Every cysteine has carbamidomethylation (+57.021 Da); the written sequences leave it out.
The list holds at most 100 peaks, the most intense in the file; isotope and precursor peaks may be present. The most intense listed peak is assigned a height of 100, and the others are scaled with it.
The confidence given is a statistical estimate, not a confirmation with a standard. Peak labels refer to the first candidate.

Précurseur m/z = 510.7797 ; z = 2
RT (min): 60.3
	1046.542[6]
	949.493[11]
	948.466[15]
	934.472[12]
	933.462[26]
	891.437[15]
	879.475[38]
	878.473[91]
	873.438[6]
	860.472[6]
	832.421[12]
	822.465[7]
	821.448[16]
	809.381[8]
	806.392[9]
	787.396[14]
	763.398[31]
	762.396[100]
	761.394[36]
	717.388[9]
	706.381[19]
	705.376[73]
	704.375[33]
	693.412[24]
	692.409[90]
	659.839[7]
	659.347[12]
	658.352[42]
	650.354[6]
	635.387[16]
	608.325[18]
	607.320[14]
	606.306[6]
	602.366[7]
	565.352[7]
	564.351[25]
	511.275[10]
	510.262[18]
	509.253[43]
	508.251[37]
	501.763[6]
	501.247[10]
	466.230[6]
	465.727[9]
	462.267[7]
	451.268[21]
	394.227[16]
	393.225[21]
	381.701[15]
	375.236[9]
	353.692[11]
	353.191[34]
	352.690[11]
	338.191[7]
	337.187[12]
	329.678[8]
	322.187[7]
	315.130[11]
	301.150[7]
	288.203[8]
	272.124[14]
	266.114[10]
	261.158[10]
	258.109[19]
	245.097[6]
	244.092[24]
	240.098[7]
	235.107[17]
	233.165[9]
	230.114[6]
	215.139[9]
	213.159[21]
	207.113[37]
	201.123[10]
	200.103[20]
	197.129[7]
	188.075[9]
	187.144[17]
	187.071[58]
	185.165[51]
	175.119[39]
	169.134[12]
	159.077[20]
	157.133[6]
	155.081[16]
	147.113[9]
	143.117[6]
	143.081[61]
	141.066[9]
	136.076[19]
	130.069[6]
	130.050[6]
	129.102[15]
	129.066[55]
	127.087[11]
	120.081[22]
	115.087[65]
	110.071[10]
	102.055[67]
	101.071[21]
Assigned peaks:
175.119	y1
288.203	y2
451.268	y3
564.351	y4
635.387	y5
692.409	y6
821.448	y7
878.473	y8
143.081	b2
200.103	b3
115.087	a2
240.098	int. AGE-18
244.092	int. GEG
258.109	int. AGE
315.130	int. AGEG
102.055	Imm-E
136.076	Imm-Y
245.097	int. GEG+i
565.352	y4+i
693.412	y6+i
879.475	y8+i
Possible peptides:
#1 AAGEGALYLR 0.99
Modifications: none; Calculated monoisotopic mass: 1019.5400 Da; Error: +4.8 ppm; Backbone bonds with an ion: 8 of 9; Observed mass: 1019.545 Da

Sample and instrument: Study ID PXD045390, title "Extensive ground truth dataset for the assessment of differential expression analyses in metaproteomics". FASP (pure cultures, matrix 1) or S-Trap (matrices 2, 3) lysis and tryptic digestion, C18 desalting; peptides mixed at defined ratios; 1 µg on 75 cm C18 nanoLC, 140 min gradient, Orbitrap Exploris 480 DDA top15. Proteins were subjected to digestion with trypsin. Tandem mass spectra were obtained on Orbitrap Exploris 480 by means of HCD fragmentation.